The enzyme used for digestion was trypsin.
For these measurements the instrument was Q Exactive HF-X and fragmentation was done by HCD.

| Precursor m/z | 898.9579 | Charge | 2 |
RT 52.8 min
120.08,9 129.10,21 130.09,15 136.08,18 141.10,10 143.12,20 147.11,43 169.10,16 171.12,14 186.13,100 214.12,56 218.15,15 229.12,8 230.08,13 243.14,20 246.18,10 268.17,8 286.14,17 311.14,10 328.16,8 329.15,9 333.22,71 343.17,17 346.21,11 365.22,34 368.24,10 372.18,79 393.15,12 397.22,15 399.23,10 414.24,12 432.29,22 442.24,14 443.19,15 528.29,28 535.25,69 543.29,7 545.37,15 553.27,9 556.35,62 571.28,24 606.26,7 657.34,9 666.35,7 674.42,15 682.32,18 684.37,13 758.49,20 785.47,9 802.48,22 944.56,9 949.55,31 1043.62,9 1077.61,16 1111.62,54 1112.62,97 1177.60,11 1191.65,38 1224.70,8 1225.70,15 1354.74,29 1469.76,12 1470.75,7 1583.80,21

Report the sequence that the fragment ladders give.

The precursor is at m/z 898.9579, its charge is 2+, and its neutral mass is 1795.901 Da.

y series | from C-terminus | start H2O + H+ (19.018):
y1 147.11: +128.09 = K
y2 246.18: +99.07 = V
y3 333.22: +87.04 = S
y4 432.29: +99.07 = V
y5 545.37: +113.08 = L/I
y6 674.42: +129.05 = E
y7 802.48: +128.06 = Q
y8 949.55: +147.07 = F
y9 1077.61: +128.06 = Q
y10 1191.65: +114.04 = N
y 1583.80: +392.15 = unidentified residues
From the final y ion to the whole peptide (MH+): 213.11 = tentatively G + R, or N + V, order unknown

Starting from a proton (1.007), the b series reads from the N-terminus:
b2 214.12: +213.11 = tentatively G + R, or N + V, order unknown
b3 328.16: +114.04 = N
b5 606.26: +278.10 = tentatively D + Y, or F + M, order unknown

Sequence with mass gaps: (213.11 Da)N(278.10 Da)NQFQELVSVK. L stands for leucine or isoleucine, which have the same mass.

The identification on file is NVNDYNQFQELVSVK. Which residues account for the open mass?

- NV: calculated 213.111, observed 213.11
- DY: calculated 278.090, observed 278.10
Total: 1795.874 Da calculated, 1795.901 Da from the precursor.

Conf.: 99%
Assigned peaks:
m/z 120.08: imm. F
m/z 129.10: y1-H2O
m/z 130.09: y1-NH3
m/z 136.08: imm. Y
m/z 147.11: y1
m/z 186.13: a2
m/z 214.12: b2
m/z 246.18: y2
m/z 311.14: b3-NH3
m/z 328.16: b3
m/z 329.15: VND internal
m/z 333.22: y3
m/z 393.15: NDY internal
m/z 432.29: y4
m/z 545.37: y5
m/z 606.26: b5
m/z 674.42: y6
m/z 802.48: y7
m/z 949.55: y8
m/z 1077.61: y9
m/z 1191.65: y10
m/z 1469.76: y12
m/z 1583.80: y13
Probable co-eluting peptide: GDLGVEIPTEEVPIAQK (2+, m/z 897.99): b3 286.14, b4 343.17, y3 346.21, b5 442.24, y5 556.35, b6 571.28, b7 684.37, y10 1111.62, y11 1224.70